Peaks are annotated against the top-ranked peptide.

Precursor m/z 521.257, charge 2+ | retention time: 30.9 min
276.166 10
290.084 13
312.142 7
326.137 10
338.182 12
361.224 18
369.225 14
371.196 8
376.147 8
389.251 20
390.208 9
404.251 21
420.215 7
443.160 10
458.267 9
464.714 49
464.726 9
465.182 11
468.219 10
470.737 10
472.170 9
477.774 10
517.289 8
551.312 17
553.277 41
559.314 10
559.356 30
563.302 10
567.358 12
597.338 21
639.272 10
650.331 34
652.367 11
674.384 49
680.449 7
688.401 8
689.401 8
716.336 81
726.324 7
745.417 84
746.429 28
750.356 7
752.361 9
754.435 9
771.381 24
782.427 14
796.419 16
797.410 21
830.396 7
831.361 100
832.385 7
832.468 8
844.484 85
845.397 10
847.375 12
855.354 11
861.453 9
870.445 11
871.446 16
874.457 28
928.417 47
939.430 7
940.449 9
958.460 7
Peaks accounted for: 276.166 [y2 +TR], 390.208 [y3 +N], 553.277 [y4 +Y], 716.336 [y5 +Y], 831.361 [y6 +D], 928.417 [y7 +P], 464.714 [y7^2+]
Peptide call: LPDYYNTR
Confidence in the match: high, 99%
Formula: C47H68N12O15
Bonds covered: 6 of 7
Peptide ends: one end was not made by the enzyme

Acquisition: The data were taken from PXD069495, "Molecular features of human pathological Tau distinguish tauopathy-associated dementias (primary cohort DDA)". Source species: Homo sapiens. Conditions of this sample: material: cerebral cortex; clinical group: chronic traumatic encephalopathy; extract: sarkosyl-insoluble fraction. Digestion enzyme: trypsin. The instrument was timsTOF Pro.